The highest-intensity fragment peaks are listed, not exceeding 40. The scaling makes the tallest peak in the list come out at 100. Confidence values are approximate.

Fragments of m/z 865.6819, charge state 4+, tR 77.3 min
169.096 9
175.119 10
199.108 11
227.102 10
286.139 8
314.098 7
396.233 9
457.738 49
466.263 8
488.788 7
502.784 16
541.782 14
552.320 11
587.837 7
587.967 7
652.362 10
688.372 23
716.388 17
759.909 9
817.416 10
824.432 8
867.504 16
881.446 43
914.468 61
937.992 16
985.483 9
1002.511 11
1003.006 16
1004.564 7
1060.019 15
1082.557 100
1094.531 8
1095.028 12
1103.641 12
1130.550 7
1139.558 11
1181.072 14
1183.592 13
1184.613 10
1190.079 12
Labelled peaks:
m/z 169.10: internal PA
m/z 175.12: y1
m/z 199.11: internal TP
m/z 227.10: internal PE
m/z 457.74: y9^2+
m/z 502.78: b9^2+
m/z 541.78: y11^2+
m/z 552.32: b10^2+
m/z 587.84: b11^2+
m/z 587.97: b16^3+
m/z 652.36: b12^2+
m/z 688.37: y7
m/z 716.39: b13^2+
m/z 759.91: b14^2+
m/z 817.42: y8
m/z 867.50: b8
m/z 881.45: b16^2+
m/z 914.47: y9
m/z 937.99: b17^2+
m/z 1002.51: b18^2+
m/z 1003.01: b18^2+ isotope
m/z 1004.56: b9
m/z 1060.02: b19^2+
m/z 1082.56: y11
m/z 1094.53: b20-H2O^2+
m/z 1095.03: b20-NH3^2+
m/z 1130.55: b21-NH3^2+
m/z 1181.07: b22-NH3^2+
Proposed sequence: LLREQGVAHVAEQSQDLEDSATPAPESGGNVVR
Match probability: 0.99
Modified residues: none | Chemical formula: C144H235N45O54 | Explained intensity: 82% | Cleavages seen: 16 of 32 | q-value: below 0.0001 | Protein match: Transcriptional regulator, MerR family (SPO2496, Q5LQJ3) | Protein's organism: Ruegeria pomeroyi | Observed mass: 3458.698 Da | Stretches of unproven order: L1-A8, Q15-D16, S20-T22, P23-A24, S27-V32

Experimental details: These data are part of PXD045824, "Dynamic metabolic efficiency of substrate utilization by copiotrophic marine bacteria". Organisms in this study: Alteromonas macleodii and Ruegeria pomeroyi DSS-3. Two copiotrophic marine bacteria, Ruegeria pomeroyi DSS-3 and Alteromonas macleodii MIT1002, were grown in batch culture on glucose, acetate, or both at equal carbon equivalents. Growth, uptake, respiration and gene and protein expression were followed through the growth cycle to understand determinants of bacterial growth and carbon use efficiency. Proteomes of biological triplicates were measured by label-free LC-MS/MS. Sample details: strain: DSS-3; material: cells; medium: acetate. Protease: trypsin. Data acquired on Orbitrap Fusion.